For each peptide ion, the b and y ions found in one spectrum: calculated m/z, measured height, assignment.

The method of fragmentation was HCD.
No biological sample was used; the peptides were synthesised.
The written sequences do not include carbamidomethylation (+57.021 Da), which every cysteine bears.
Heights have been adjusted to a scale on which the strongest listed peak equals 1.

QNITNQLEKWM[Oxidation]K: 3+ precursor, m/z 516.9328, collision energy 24
147.113 = 0.04 "y1"; 243.109 = 0.06 "b2"; 294.148 = 0.08 "y2"
425.728 = 0.04 "y6^2+"; 480.228 = 0.04 "y3"; 489.758 = 0.06 "y7^2+"
546.779 = 0.42 "y8^2+"; 597.303 = 1.00 "y9^2+"; 608.323 = 0.04 "y4"
653.845 = 0.31 "y10^2+"; 710.866 = 0.12 "y11^2+"; 737.365 = 0.06 "y5"
850.449 = 0.04 "y6"

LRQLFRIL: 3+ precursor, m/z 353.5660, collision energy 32
132.102 = 0.11 "y1"; 245.186 = 0.08 "y2"; 270.192 = 0.56 "b2"
398.251 = 0.54 "b3"; 401.287 = 0.50 "y3"; 407.756 = 0.26 "b6^2+"
473.303 = 0.34 "y7^2+"; 511.335 = 0.10 "b4"; 548.355 = 1.00 "y4"
661.440 = 0.10 "y5"

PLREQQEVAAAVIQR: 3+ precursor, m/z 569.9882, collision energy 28
175.119 = 0.05 "y1"; 211.144 = 0.02 "b2"; 258.169 = 0.02 "y4^2+"
293.687 = 0.01 "y5^2+"; 303.178 = 0.05 "y2"; 312.677 = 0.03 "b5^2+"
329.206 = 0.02 "y6^2+"; 364.724 = 0.01 "y7^2+"; 367.245 = 0.04 "b3"
376.706 = 0.14 "b6^2+"; 416.262 = 0.21 "y3"; 441.227 = 1.00 "b7^2+"
490.762 = 0.52 "b8^2+"; 496.288 = 0.02 "b4"; 515.330 = 0.29 "y4"
526.280 = 0.28 "b9^2+"; 561.799 = 0.15 "b10^2+"; 586.367 = 0.47 "y5"
597.317 = 0.07 "b11^2+"; 624.346 = 0.07 "b5"; 657.404 = 0.57 "y6"
728.441 = 0.82 "y7"; 749.410 = 0.04 "y13^2+"; 752.405 = 0.08 "b6"
805.952 = 0.05 "y14^2+"; 827.510 = 0.18 "y8"; 881.448 = 0.29 "b7"
956.552 = 0.06 "y9"; 980.516 = 0.09 "b8"; 1051.553 = 0.06 "b9"
1122.590 = 0.02 "b10"; 1193.627 = 0.02 "b11"

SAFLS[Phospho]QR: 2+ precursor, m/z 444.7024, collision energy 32
159.076 = 1.00 "b2"; 175.119 = 0.51 "y1"; 292.134 = 0.06 "y4^2+"
303.178 = 0.56 "y2"; 306.145 = 0.28 "b3"; 365.668 = 0.33 "y5^2+"
470.176 = 0.71 "y3"; 583.260 = 0.15 "y4"; 730.328 = 0.22 "y5"

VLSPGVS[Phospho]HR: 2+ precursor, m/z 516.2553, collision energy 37
175.119 = 0.57 "y1"; 213.160 = 1.00 "b2"; 300.192 = 0.14 "b3"
312.178 = 0.29 "y2"; 318.137 = 0.05 "y5^2+"; 366.663 = 0.56 "y6^2+"
410.179 = 0.07 "y7^2+"; 479.176 = 0.07 "y3"; 635.266 = 0.15 "y5"
732.319 = 0.16 "y6"; 819.351 = 0.06 "y7"

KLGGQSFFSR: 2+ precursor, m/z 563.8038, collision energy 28
175.119 = 0.05 "y1"; 242.186 = 0.13 "b2"; 262.151 = 0.03 "y2"
299.208 = 0.02 "b3"; 409.219 = 0.03 "y3"; 499.756 = 0.04 "y9^2+"
556.288 = 0.04 "y4"; 643.320 = 0.12 "y5"; 718.388 = 0.01 "b7"
771.378 = 0.04 "y6"; 828.400 = 0.09 "y7"; 865.457 = 0.02 "b8"
885.421 = 1.00 "y8"; 952.489 = 0.02 "b9"; 998.505 = 0.56 "y9"

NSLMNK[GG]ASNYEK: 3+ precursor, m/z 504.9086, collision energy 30
147.113 = 0.33 "y1"; 202.082 = 0.31 "b2"; 276.155 = 0.14 "y2"
315.166 = 0.19 "b3"; 439.219 = 0.18 "y3"; 446.207 = 0.04 "b4"
477.238 = 0.19 "y7^2+"; 534.259 = 0.21 "y8^2+"; 553.262 = 0.16 "y4"
560.250 = 0.03 "b5"; 599.780 = 0.30 "y9^2+"; 640.294 = 1.00 "y5"
656.322 = 0.15 "y10^2+"; 699.838 = 0.11 "y11^2+"; 711.331 = 0.86 "y6"
953.469 = 0.13 "y7"; 1067.512 = 0.14 "y8"